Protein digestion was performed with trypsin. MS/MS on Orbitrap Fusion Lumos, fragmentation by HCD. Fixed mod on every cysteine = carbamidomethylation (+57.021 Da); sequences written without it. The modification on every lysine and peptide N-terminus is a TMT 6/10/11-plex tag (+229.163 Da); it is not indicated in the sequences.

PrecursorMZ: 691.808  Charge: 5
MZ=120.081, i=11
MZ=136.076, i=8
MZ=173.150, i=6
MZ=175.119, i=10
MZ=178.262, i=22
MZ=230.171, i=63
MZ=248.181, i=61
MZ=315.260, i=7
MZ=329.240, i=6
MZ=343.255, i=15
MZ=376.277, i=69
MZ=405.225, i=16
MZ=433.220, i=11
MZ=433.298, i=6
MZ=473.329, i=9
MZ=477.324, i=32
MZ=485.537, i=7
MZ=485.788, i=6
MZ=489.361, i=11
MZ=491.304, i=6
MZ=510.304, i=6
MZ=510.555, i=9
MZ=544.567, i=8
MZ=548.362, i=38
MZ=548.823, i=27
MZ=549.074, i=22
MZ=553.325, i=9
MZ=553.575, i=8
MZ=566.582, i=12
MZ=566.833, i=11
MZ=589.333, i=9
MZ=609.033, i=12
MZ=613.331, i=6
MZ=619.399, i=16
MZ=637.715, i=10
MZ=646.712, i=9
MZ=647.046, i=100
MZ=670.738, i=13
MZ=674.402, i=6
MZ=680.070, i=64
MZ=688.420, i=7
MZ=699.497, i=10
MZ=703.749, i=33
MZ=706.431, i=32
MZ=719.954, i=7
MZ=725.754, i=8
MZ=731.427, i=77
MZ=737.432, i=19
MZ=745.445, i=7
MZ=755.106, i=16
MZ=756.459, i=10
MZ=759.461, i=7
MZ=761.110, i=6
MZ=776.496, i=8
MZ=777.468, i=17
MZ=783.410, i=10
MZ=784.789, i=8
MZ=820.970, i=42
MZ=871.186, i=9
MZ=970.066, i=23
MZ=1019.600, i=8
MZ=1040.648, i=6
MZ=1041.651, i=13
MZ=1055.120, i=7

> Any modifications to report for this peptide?
No.

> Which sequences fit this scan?
#1 KKVEHEISEGNVATAAAAALASAATK [0.99]

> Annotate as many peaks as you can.
230.17 = whole tag; 376.28 = y1; 477.32 = y2; 548.36 = y3; 609.03 = b10(3+); 619.40 = y4; 647.05 = b11(3+); 680.07 = b12(3+); 688.42 = y5-18; 703.75 = b13(3+); 706.43 = y5; 719.95 = b6(2+); 737.43 = b14(3+); 759.46 = y6-18; 761.11 = b15(3+); 776.50 = b7(2+); 777.47 = y6; 784.79 = b16(3+); 970.07 = b11(2+); 1019.60 = b12(2+); 1055.12 = b13(2+)

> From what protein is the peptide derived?
SWI/SNF complex subunit SMARCC1 (I79_011288, G3HKQ9), residues 648 to 673 (other genes whose proteins hold it: 2).